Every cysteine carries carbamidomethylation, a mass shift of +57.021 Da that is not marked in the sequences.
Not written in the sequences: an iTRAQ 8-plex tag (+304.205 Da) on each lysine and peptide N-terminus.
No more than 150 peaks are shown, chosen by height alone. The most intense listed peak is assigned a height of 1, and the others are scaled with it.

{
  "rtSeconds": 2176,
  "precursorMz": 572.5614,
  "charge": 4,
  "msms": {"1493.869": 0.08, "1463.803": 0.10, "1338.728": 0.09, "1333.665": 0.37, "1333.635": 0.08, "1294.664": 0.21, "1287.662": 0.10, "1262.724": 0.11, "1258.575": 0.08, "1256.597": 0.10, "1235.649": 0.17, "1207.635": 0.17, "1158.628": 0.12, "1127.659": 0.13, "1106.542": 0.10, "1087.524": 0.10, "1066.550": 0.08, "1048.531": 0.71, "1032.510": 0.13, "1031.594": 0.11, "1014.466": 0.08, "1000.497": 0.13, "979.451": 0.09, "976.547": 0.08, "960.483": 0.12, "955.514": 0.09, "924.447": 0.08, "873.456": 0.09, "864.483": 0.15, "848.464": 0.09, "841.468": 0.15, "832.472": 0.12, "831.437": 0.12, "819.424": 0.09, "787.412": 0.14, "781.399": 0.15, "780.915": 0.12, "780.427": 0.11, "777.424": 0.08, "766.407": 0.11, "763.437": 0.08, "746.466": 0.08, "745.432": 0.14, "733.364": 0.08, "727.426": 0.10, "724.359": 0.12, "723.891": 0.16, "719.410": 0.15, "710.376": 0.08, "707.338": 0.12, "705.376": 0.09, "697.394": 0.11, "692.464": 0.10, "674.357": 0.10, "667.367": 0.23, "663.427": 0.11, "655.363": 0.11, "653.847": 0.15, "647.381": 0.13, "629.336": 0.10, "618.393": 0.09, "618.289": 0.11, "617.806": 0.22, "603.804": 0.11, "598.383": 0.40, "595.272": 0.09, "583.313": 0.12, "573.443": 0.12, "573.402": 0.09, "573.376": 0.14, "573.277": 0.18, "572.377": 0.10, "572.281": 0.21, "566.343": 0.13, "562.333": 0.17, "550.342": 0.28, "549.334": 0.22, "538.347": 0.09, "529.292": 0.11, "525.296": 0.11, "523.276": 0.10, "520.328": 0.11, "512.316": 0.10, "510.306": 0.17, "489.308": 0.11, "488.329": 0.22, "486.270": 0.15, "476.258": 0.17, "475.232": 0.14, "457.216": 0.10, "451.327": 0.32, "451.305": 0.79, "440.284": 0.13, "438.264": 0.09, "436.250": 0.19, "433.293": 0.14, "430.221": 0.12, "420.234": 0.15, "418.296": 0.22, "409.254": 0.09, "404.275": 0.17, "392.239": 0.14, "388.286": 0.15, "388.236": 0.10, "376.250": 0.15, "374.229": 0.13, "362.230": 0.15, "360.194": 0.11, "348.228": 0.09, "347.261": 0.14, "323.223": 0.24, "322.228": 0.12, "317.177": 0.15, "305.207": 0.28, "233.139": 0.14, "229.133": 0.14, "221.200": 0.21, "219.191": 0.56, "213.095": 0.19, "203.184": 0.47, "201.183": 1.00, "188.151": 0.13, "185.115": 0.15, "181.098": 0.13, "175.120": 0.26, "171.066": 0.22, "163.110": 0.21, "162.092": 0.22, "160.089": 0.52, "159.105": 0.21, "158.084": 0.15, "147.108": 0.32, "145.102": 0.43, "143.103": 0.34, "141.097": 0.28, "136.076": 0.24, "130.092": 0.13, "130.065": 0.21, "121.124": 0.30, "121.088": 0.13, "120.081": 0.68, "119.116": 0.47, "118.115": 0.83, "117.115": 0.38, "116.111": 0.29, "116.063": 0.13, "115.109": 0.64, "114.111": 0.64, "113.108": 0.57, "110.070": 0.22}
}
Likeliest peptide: SQQERDWVLNEFK [0.90]
Modified residues: only the fixed ones; Monoisotopic mass: 2286.2218 Da; Precursor mass error: -2.3 ppm; Backbone bonds with an ion: 8 of 12; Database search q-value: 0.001; Protein: Probable ATP-dependent RNA helicase DDX5 (Ddx5, Q61656); Residues: 376-388; Taxon: Mus musculus
What each peak is:
  118.12 reporter ion
  1048.53 b6
  115.11 reporter ion
  114.11 reporter ion
  113.11 reporter ion
  119.12 reporter ion
  598.38 y2
  117.12 reporter ion
  1333.67 b8
  451.33 y1
  116.11 reporter ion
  617.81 b7(2+)
  723.89 b9(2+)
  841.47 y4
  392.24 b1
  780.92 b10(2+)
  727.43 y3

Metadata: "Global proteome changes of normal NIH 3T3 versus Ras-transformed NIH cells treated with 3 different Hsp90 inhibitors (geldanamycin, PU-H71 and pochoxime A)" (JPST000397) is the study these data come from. The sample was prepared from Mus musculus. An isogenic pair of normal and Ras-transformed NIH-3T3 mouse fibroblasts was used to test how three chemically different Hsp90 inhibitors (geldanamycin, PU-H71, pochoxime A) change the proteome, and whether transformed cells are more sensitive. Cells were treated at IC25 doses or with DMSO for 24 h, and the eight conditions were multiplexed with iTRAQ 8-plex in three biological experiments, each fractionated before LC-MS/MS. The digest was prepared with trypsin. Measurements were performed with TripleTOF 5600 as the instrument.